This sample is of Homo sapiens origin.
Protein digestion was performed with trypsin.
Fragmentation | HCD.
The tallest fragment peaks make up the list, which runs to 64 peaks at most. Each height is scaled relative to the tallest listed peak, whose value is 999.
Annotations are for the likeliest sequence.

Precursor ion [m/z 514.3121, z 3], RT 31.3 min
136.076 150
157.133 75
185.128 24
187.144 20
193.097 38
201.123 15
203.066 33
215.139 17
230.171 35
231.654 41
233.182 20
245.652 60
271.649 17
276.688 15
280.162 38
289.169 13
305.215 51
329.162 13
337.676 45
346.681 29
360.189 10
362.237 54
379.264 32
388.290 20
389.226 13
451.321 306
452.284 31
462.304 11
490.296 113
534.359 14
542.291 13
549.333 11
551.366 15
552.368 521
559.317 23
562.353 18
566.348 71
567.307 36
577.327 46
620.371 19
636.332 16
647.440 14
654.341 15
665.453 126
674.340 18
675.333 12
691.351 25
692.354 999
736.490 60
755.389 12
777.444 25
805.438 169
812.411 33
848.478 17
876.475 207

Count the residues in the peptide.
Peptide length = 9 residues.

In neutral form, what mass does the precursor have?
The m/z less the proton mass (1.00728), all multiplied by 3, is 1539.914 Da.

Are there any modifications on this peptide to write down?
Yes, list a TMTpro tag on the N-terminus and a TMTpro tag on K9.

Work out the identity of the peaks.
451.321  y1 +K(+304.21)
552.368  y2 +T
276.688  y2^2
665.453  y3 +I
736.490  y4 +A
362.237  b1 +(+304.21)-G
490.296  b2 +Q
577.327  b3 +S
692.354  b4 +D
805.438  b5 +I
876.475  b6 +A
534.359  y2-H2O
647.440  y3-H2O
559.317  b3-H2O
674.340  b4-H2O
675.333  b4-NH3
462.304  a2
549.333  a3
777.444  a5
848.478  a6
157.133  internal-IA-CO
185.128  internal-IA
187.144  internal-IT-CO
203.066  internal-SD
215.139  internal-IT
305.215  tag ion

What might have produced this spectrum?
(+304.21)-GQSDIAITK(+304.21)
Estimated probability: 99%
Not ruled out: none

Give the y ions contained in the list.
y1, y2, y3 and y4.

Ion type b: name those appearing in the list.
b1, b2, b3, b4, b5 and b6.